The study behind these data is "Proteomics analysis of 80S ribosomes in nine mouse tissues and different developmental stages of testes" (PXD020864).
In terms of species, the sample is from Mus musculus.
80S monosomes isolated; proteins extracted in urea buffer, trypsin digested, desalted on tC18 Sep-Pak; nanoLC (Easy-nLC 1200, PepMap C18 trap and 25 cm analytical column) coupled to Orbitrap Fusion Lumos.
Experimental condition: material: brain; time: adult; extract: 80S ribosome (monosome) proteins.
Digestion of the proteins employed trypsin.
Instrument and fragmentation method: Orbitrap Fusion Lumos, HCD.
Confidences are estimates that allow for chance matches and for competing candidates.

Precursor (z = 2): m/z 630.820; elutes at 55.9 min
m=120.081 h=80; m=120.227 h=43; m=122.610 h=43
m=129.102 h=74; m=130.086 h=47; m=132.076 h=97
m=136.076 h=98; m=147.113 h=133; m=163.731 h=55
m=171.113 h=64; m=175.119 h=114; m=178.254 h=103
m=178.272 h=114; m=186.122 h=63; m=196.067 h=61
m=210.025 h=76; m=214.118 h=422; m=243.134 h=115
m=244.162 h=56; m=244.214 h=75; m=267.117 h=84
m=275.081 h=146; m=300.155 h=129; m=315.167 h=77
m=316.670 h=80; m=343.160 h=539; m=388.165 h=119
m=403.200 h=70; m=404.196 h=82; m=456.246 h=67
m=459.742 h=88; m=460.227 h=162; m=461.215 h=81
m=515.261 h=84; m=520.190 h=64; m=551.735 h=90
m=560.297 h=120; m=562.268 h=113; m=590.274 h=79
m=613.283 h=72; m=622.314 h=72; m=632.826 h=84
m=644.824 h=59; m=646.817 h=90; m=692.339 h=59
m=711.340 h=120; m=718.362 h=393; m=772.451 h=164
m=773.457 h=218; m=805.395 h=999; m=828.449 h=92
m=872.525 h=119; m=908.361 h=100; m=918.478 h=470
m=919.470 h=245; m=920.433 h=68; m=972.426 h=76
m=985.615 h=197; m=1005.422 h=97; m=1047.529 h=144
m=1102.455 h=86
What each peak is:
120.081 F immonium
175.119 y1
186.122 a2
214.118 b2
243.134 internal LE
315.167 a3
343.160 b3
403.200 y7(2+)
456.246 b4
459.742 y8(2+)
515.261 y9-18(2+)
560.297 y4
622.314 parent-17(2+)
718.362 y6
805.395 y7
918.478 y8
1047.529 y9
Possible peptides:
1) [+43.0058]-GLEISGTFTHR, 85%
Modifications: carbamylation on the N-terminus
Calculated mass: 1259.6258 Da